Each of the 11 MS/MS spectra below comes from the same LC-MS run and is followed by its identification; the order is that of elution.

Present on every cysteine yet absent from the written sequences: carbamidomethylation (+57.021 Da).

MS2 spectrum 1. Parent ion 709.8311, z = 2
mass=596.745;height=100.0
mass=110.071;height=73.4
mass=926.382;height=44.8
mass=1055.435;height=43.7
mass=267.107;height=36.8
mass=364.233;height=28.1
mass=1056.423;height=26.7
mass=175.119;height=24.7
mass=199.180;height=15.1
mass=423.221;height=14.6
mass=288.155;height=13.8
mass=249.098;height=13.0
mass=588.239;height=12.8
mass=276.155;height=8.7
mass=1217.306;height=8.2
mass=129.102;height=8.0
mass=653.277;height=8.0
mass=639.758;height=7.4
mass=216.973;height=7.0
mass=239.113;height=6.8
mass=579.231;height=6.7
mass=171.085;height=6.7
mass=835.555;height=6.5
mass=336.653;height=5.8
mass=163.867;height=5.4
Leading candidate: IIHESGFSEEDR (prob. 0.90)
PTMs: none
Intensity explained: 64%
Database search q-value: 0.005
Annotated peaks: imm(H) (110.071) | y(1) (175.119) | a(2) (199.180) | int. HE-CO (239.113) | int. HE-H2O (249.098) | int. HE (267.107) | b(3) (364.233) | y(10)²⁺ (596.745) | y(8) (926.382)

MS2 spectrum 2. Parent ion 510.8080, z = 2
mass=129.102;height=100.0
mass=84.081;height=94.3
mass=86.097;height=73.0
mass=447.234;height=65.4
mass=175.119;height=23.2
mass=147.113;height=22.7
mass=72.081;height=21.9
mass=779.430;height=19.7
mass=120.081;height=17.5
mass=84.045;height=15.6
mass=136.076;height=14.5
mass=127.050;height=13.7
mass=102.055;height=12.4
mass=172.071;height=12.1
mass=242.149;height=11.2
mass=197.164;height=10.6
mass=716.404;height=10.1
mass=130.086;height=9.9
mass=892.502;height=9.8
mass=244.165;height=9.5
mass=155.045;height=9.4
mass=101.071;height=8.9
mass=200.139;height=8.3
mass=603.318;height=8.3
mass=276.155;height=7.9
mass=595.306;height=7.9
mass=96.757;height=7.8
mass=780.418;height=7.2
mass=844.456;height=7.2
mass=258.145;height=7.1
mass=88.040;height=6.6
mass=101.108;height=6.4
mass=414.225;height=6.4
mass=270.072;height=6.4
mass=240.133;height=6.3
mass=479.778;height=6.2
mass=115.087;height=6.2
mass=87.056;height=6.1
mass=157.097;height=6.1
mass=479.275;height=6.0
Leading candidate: KLALYGVEK (prob. 0.99)
PTMs: none
Intensity explained: 58%
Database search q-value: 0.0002
Annotated peaks: imm(V) (72.081) | imm(E-H2O) (84.045) | imm(K-NH3) (84.081) | imm(L/I) (86.097) | a(1) (101.108) | imm(E) (102.055) | y(1)-H2O (129.102) | y(1)-NH3 (130.086) | imm(Y) (136.076) | y(1) (147.113) | y(2)-H2O (258.145) | y(2) (276.155) | y(5) (595.306) | y(7) (779.430)

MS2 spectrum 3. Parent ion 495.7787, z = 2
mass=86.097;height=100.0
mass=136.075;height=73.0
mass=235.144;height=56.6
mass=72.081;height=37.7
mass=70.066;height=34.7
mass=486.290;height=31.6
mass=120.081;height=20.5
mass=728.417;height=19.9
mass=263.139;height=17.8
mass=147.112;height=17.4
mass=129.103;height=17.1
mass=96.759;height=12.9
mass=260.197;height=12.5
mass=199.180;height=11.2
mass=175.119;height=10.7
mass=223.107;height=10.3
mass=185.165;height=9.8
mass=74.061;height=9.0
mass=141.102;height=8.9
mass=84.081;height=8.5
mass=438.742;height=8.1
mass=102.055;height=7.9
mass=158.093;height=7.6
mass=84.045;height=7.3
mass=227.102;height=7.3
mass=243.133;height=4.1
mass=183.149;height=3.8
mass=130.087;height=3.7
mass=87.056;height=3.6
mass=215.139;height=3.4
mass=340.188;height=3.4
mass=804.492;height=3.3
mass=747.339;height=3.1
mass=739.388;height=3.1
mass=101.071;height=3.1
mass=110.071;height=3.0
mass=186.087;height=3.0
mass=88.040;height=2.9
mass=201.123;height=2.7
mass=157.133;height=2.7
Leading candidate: YVLEPELK (prob. 0.95)
PTMs: none
Intensity explained: 76%
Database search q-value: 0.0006
Annotated peaks: imm(P) (70.066) | imm(V) (72.081) | imm(E-H2O) (84.045) | imm(K-NH3) (84.081) | imm(L/I) (86.097) | imm(E) (102.055) | y(1)-H2O (129.103) | y(1)-NH3 (130.087) | imm(Y) (136.075) | y(1) (147.112) | int. LE-CO (215.139) | int. EP (227.102) | a(2) (235.144) | int. LE (243.133) | y(2) (260.197) | b(2) (263.139) | int. LEP (340.188) | y(4) (486.290) | y(6) (728.417)

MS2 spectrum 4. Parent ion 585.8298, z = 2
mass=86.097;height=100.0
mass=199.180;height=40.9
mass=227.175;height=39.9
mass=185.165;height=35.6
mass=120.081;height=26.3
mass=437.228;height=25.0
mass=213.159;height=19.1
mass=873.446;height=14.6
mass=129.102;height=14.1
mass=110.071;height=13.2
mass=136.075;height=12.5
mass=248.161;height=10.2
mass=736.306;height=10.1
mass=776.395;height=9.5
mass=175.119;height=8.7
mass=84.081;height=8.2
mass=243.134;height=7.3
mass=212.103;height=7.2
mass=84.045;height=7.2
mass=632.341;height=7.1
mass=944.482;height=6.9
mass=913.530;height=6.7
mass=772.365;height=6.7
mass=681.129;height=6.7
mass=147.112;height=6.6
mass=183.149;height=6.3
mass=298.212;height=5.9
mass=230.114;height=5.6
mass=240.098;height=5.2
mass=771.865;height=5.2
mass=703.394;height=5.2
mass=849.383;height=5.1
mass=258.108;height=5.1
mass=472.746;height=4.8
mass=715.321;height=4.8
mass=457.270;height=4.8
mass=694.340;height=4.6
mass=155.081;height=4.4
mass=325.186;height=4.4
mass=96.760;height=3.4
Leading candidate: ILAPGSPMISGK (prob. 0.90)
PTMs: none
Intensity explained: 55%
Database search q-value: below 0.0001
Annotated peaks: imm(K-NH3) (84.081) | imm(L/I) (86.097) | y(1)-H2O (129.102) | y(1) (147.112) | int. PG (155.081) | a(2) (199.180) | b(2) (227.175) | b(3) (298.212) | y(9)²⁺ (437.228) | y(10)²⁺ (472.746) | y(6) (632.341) | y(8) (776.395) | y(9) (873.446) | y(10) (944.482)

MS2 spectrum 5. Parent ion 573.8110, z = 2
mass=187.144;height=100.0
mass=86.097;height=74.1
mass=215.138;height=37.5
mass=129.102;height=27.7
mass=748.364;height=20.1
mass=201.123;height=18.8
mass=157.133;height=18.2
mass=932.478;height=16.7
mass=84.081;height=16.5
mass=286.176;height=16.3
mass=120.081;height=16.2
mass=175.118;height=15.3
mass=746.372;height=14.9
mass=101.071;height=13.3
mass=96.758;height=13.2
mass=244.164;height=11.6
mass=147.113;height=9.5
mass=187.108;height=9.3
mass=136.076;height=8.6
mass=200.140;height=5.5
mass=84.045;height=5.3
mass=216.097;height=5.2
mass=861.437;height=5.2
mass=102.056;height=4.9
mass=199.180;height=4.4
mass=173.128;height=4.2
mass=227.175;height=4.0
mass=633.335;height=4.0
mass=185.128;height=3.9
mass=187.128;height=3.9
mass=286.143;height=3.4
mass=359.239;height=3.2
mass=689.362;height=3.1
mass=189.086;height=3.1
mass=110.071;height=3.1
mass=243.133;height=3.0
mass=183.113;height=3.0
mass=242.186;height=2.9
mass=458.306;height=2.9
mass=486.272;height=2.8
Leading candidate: TLAIDFNQPK (prob. 0.99)
PTMs: none
Intensity explained: 74%
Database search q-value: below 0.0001
Annotated peaks: imm(Q-NH3) (84.045) | imm(K-NH3) (84.081) | imm(L/I) (86.097) | imm(Q) (101.071) | imm(F) (120.081) | y(1)-H2O (129.102) | y(1) (147.113) | int. LA-CO (157.133) | int. LA (185.128) | a(2) (187.144) | b(2) (215.138) | y(2) (244.164) | b(3) (286.176) | y(4) (486.272) | y(5) (633.335) | y(6) (748.364) | y(7) (861.437) | y(8) (932.478)

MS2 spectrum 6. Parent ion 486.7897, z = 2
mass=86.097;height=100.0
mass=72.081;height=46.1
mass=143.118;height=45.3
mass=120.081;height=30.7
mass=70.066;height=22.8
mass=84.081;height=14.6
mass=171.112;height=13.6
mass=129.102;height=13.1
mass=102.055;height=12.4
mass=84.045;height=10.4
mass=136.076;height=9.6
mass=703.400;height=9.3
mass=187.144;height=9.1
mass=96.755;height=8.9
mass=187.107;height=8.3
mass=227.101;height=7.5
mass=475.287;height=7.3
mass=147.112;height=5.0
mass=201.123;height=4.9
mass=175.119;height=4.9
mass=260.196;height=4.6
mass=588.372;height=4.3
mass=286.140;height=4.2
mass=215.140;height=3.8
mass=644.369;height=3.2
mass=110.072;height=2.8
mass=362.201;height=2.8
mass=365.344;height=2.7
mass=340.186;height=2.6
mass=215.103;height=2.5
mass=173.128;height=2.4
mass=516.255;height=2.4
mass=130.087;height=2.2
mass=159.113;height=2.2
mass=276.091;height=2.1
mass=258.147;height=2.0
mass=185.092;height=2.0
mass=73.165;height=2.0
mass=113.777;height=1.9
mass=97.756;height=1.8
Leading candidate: GLVDLLNTK (prob. 0.99)
PTMs: none
Intensity explained: 63%
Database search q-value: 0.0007
Annotated peaks: imm(V) (72.081) | imm(K-NH3) (84.081) | imm(L/I) (86.097) | y(1)-H2O (129.102) | y(1)-NH3 (130.087) | a(2) (143.118) | y(1) (147.112) | b(2) (171.112) | int. VD-CO (187.107) | int. VD (215.103) | y(3) (362.201) | y(4) (475.287) | y(5) (588.372) | y(6) (703.400)

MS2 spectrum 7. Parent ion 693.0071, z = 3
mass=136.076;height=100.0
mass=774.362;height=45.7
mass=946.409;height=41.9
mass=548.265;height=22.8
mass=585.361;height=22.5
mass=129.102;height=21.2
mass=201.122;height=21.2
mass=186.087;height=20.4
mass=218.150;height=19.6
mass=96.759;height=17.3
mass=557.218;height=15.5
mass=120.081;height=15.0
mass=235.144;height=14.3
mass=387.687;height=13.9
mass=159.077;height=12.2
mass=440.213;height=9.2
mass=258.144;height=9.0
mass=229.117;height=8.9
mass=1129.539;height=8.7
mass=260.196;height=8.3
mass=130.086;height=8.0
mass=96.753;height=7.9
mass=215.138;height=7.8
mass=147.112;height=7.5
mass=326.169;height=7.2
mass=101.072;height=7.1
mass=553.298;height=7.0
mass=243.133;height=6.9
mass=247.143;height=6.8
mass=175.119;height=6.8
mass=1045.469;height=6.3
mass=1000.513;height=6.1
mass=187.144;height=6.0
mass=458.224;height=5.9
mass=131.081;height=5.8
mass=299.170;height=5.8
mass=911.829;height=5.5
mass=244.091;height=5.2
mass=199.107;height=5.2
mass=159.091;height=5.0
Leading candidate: LENTILGQYVGDPEGTGDAK (prob. 0.90)
PTMs: none
Intensity explained: 72%
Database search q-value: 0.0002
Annotated peaks: imm(Q) (101.072) | y(1)-H2O (129.102) | y(1)-NH3 (130.086) | int. GT-CO (131.081) | imm(Y) (136.076) | y(1) (147.112) | int. GT (159.077) | int. GQ (186.087) | y(2)-NH3 (201.122) | a(2) (215.138) | y(2) (218.150) | b(2) (243.133) | int. EN (244.091) | int. LGQ (299.170) | y(8)²⁺ (387.687) | b(4)-H2O (440.213) | b(4) (458.224) | y(6) (548.265) | b(5)-H2O (553.298) | int. PEGTGD (557.218) | y(8) (774.362) | y(10) (946.409) | y(11) (1045.469)

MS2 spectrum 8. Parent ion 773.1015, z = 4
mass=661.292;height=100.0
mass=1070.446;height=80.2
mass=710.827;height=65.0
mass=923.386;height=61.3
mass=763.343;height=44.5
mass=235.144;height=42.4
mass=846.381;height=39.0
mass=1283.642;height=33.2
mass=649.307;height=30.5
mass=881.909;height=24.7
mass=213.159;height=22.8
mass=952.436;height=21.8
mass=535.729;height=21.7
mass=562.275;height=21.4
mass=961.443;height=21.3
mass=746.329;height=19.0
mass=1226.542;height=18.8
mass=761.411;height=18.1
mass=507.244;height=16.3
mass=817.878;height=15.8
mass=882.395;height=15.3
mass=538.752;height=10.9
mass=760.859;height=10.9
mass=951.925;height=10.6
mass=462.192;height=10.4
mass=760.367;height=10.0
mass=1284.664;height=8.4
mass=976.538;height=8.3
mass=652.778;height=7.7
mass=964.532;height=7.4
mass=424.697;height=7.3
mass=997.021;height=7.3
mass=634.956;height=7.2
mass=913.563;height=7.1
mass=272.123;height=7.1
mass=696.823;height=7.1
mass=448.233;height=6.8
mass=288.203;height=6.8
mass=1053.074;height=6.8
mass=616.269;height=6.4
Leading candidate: SNHMIGHAIDMNVVDGATGVFCNSNCLR (prob. 0.99)
PTMs: only the fixed ones
Intensity explained: 74%
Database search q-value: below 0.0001
Annotated peaks: int. VDG (272.123) | y(2) (288.203) | b(8)²⁺ (424.697) | y(3) (448.233) | y(7)²⁺ (462.192) | b(14)³⁺ (507.244) | y(8)²⁺ (535.729) | b(10)²⁺ (538.752) | y(4) (562.275) | y(5) (649.307) | b(12)-NH3²⁺ (652.778) | b(12)²⁺ (661.292) | b(13)²⁺ (710.827) | y(6)-NH3 (746.329) | b(14)²⁺ (760.367) | y(6) (763.343) | b(15)²⁺ (817.878) | b(16)²⁺ (846.381) | b(17)²⁺ (881.909) | y(7) (923.386) | b(19)-H2O²⁺ (951.925) | b(19)-NH3²⁺ (952.436) | y(8) (1070.446) | y(10) (1226.542)

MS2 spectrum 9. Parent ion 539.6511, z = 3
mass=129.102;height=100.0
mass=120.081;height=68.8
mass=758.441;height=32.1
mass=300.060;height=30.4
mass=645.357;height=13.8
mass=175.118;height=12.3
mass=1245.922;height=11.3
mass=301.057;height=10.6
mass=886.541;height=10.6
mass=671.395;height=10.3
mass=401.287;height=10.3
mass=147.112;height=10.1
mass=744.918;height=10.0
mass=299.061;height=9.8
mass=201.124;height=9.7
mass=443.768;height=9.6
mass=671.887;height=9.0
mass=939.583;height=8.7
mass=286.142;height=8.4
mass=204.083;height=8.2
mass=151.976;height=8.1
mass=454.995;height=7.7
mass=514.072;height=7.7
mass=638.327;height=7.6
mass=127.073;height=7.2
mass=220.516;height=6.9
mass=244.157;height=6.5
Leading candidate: KFAVDAVKLEDIIR (prob. 0.99)
PTMs: none
Intensity explained: 42%
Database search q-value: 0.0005
Annotated peaks: imm(F) (120.081) | y(1) (175.118) | int. AVD (286.142) | y(3) (401.287) | y(7)²⁺ (443.768) | y(5) (645.357) | y(12)²⁺ (671.395) | y(13)²⁺ (744.918) | y(6) (758.441) | y(7) (886.541)

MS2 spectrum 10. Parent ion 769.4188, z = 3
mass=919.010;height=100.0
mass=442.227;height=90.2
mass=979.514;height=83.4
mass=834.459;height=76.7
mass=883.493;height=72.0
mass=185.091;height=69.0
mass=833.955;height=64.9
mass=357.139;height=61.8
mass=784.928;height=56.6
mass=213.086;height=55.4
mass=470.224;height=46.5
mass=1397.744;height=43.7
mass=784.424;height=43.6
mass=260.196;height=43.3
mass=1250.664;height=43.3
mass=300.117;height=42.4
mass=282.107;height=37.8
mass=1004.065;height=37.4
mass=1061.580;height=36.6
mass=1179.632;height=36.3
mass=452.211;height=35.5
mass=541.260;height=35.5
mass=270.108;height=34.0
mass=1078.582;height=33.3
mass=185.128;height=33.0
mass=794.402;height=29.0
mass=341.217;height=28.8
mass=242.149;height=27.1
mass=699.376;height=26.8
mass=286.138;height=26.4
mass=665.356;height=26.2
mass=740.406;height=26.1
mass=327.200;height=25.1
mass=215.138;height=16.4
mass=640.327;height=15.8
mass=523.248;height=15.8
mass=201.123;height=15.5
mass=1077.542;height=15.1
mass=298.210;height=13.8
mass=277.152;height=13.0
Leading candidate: SPDGLAVVGIFATVGKENYQLK (prob. 0.99)
PTMs: none
Intensity explained: 96%
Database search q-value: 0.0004
Annotated peaks: b(2) (185.091) | int. LA (185.128) | int. TV (201.123) | int. PD (213.086) | int. QL (242.149) | y(2) (260.196) | int. PDG (270.108) | b(3)-H2O (282.107) | int. DGL (286.138) | b(3) (300.117) | int. AVVG (327.200) | int. GLAV (341.217) | b(4) (357.139) | a(5) (442.227) | b(5)-H2O (452.211) | b(5) (470.224) | b(6)-H2O (523.248) | b(6) (541.260) | b(7) (640.327) | y(5) (665.356) | y(12)²⁺ (699.376) | y(21)³⁺ (740.406) | y(14)²⁺ (784.424) | y(14)²⁺+i (784.928) | y(6) (794.402) | y(15)²⁺ (833.955) | y(15)²⁺+i (834.459) | y(16)²⁺ (883.493) | y(17)²⁺ (919.010) | y(8) (979.514) | y(19)²⁺ (1004.065) | y(20)²⁺ (1061.580) | y(9) (1078.582) | y(10) (1179.632) | y(11) (1250.664) | y(12) (1397.744)

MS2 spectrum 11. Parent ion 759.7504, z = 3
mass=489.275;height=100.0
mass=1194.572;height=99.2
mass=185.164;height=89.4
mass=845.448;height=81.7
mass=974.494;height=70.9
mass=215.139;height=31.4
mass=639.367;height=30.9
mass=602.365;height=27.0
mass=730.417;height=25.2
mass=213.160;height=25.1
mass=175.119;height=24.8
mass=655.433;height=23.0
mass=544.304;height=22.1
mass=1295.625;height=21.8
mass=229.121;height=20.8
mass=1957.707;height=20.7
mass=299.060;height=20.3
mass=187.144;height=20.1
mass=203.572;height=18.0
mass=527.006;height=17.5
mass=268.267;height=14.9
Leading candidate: LVDLTTLILTGYEDQLNSLR (prob. 0.90)
PTMs: none
Intensity explained: 77%
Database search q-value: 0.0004
Annotated peaks: y(1) (175.119) | a(2) (185.164) | int. LT-CO (187.144) | b(2) (213.160) | int. LT (215.139) | y(4) (489.275) | y(5) (602.365) | y(6) (730.417) | y(7) (845.448) | y(8) (974.494) | y(10) (1194.572) | y(11) (1295.625)

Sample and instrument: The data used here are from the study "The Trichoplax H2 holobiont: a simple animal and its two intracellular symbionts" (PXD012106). In terms of species, the sample is from Trichoplax sp. H2. Experimental condition: material: whole animals. Proteolytic enzyme: trypsin. MS2 spectra: HCD, acquired on Q Exactive.